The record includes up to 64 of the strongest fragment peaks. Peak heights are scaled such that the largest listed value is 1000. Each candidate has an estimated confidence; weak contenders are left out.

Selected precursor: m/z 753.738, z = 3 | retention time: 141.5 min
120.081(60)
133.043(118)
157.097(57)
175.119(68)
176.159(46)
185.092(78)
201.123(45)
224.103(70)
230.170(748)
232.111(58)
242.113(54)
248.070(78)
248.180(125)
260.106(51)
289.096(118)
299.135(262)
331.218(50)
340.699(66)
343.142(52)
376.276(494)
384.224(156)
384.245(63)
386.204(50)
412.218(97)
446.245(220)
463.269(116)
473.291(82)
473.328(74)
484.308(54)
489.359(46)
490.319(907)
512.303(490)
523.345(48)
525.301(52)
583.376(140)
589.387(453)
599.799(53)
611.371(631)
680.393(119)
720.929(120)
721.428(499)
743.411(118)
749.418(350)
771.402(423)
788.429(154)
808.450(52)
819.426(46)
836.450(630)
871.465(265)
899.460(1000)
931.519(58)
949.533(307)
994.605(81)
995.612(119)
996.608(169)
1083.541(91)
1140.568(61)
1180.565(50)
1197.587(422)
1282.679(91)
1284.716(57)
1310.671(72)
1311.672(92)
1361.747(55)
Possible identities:
  (tmt)-PGQVC(cam)QPSGGILSC(cam)VNK(tmt) - confident, 99%
PTMs: a TMT 6/10/11-plex tag on the N-terminus, carbamidomethylation on C5, carbamidomethylation on C14 and a TMT 6/10/11-plex tag on K17
Calculated mass: 2258.1917 Da
Bond coverage: 14 of 16
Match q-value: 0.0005
Protein match: IgGFc-binding protein (FCGBP, Q9Y6R7)
Protein's organism: Homo sapiens
Precursor neutral mass: 2258.192 Da
Residues the ladder does not order: P1-G2, P7-S8
Marked peaks: 899.460 (b6); 490.319 (y2); 230.170 (tag ion); 611.371 (b4); 836.450 (y5); 376.276 (y1); 512.303 (b3); 589.387 (y3); 771.402 (b5); 1197.587 (b10); 749.418 (y4); 949.533 (y6); 871.465 (a6); 299.135 (internal PSGG); 583.376 (a4); 133.043 (imm. C(cam)); 289.096 (internal C(cam)Q); 743.411 (a5); 412.218 (internal PSGGI); 1311.672 (b11 13C); 1282.679 (a11); 1083.541 (b8); 473.291 (y2-NH3); 248.070 (internal SC(cam)); 185.092 (internal PS); 1310.671 (b11); 224.103 (internal PSG-H2O); 384.245 (b2); 1140.568 (b9); 232.111 (internal VC(cam)-CO); 931.519 (y6-H2O); 157.097 (internal PS-CO); 242.113 (internal PSG); 484.308 (a3); 525.301 (internal PSGGIL); 260.106 (internal VC(cam)); 1180.565 (b10-NH3); 819.426 (y5-NH3); 201.123 (internal LS)

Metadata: The specimen is from Homo sapiens. Experimental condition: material: lung tissue; clinical group: never-smoker lung adenocarcinoma without EGFR or ALK alteration; extract: tryptic peptides, high-pH reversed-phase fraction, global proteome; fraction: 8. Proteins were subjected to digestion with trypsin. Acquisition details: instrument Q Exactive, fragmentation HCD.